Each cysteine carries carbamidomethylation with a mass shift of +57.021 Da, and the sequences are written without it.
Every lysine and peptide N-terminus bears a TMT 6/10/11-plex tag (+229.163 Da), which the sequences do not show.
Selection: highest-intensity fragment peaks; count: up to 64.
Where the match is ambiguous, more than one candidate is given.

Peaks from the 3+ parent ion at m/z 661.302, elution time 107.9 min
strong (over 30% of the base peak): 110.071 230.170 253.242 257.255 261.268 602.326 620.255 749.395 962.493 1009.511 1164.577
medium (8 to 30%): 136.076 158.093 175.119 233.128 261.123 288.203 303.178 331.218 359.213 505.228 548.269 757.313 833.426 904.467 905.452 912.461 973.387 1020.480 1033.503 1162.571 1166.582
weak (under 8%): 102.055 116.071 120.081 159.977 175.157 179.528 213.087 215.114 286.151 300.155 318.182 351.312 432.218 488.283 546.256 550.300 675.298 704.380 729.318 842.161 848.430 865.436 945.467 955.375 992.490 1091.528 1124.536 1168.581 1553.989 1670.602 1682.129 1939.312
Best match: CDDHTDPYFGLEAGR (confidence 99%)
Mods: only the fixed ones
Molecular formula: C82[13C]4H125N22[15N]O29S
Explained intensity: 51%
Bonds covered: 11 of 14
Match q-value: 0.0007
Source protein: Laminin, beta 1 (MGAL_10B068290, A0A8B6D042)
Species: Mytilus galloprovincialis
Residues the ladder does not order: C1-D2, G10-L11, A13-G14
Fragment ions: 102.055 (immonium E); 110.071 (immonium H); 120.081 (immonium F); 136.076 (immonium Y); 158.093 (y1-NH3); 175.119 (y1); 213.087 (int. DP); 215.114 (y2-NH3); 230.170 (tag ion); 233.128 (int. PY-CO); 261.123 (int. PY); 286.151 (y3-NH3); 300.155 (int. GLE); 303.178 (y3); 318.182 (int. FGL); 432.218 (y4); 505.228 (b2); 602.326 (y6); 620.255 (b3); 729.318 (a4); 749.395 (y7); 757.313 (b4); 912.461 (y8); 955.375 (b6-H2O); 973.387 (b6); 992.490 (y9-NH3); 1009.511 (y9); 1124.536 (y10)

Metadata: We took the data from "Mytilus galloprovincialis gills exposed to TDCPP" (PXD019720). The sample was sourced from Mytilus galloprovincialis. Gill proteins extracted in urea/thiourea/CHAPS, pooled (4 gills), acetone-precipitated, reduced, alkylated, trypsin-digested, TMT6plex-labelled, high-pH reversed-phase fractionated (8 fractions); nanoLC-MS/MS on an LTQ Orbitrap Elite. Recorded for this sample: run type: fraction series; material: gills; mixed conditions: control, solvent control (acetone) and TDCPP 10 µg/L at 7 and 28 days; extract: high pH reversed-phase peptide fraction; fraction: fraction 1. Cleavage enzyme: trypsin. Data acquired on LTQ Orbitrap Elite.